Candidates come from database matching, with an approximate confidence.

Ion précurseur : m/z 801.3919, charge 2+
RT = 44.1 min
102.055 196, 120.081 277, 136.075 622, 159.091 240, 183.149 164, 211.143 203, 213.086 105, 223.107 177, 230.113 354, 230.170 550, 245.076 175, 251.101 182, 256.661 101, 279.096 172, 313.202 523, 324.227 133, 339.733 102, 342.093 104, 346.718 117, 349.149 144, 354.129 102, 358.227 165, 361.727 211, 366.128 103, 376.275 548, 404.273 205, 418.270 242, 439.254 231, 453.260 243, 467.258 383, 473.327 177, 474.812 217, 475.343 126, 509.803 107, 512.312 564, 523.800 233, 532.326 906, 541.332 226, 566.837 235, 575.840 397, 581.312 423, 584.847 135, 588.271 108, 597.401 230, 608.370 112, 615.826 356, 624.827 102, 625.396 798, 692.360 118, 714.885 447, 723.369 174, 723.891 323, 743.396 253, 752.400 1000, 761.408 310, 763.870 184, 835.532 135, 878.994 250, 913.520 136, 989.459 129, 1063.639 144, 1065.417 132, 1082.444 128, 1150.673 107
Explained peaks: 136.075 (immonium Y), 183.149 (int. LP-CO), 211.143 (int. LP), 223.107 (int. SY-CO), 230.170 (intact tag), 251.101 (int. SY), 279.096 (int. YD), 324.227 (int. LPL), 354.129 (y3+), 366.128 (int. DSY), 418.270 (b6-H3PO4++), 439.254 (int. PLLD), 467.258 (b6++), 474.812 (b7-H3PO4++), 512.312 (b3-H3PO4+), 523.800 (b7++), 532.326 (b8-H3PO4++), 575.840 (b9-H3PO4++), 581.312 (b8++), 615.826 (b9-H2O++), 624.827 (b9++), 625.396 (b4-H3PO4+), 714.885 (b11-H3PO4++), 723.369 (b4+), 752.400 (precursor-H3PO4++), 763.870 (b11++), 835.532 (b6-H3PO4+), 1063.639 (b8-H3PO4+), 1150.673 (b9-H3PO4+)
Proposed peptides:
1) [+229.1629]-RGS[+79.9663]LPLLDSYDG [0.99]
Formula: C64[13C]4H110N16[15N]O25P
Mass error: -0.5 ppm
Intensity explained: 57%
Backbone bonds with an ion: 6 of 11
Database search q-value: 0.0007
From protein: Catenin delta-1 isoform X3 (ctnnd1, A0AC58JST6)
Taxon: Danio rerio
Neutral mass: 1600.769 Da
Residues the ladder does not order: R1-L4, P5-L6, Y10-D11

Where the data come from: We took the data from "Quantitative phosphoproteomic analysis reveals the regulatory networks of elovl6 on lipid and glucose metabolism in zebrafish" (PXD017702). Taxonomy: Danio rerio. Liver lysis in 8 M urea, trypsin digestion, TMT labelling and pooling, high-pH reverse-phase fractionation into 6 fractions, IMAC phosphopeptide enrichment; nanoLC (EASY-nLC 1000) Q Exactive Plus DDA, HCD. The sample: material: liver; extract: IMAC phosphopeptide enrichment; tmt mix: wild type and elovl6 knockout livers. Digestion of the proteins employed trypsin. Mass spectrometer: Q Exactive Plus. Fragmentation method: HCD.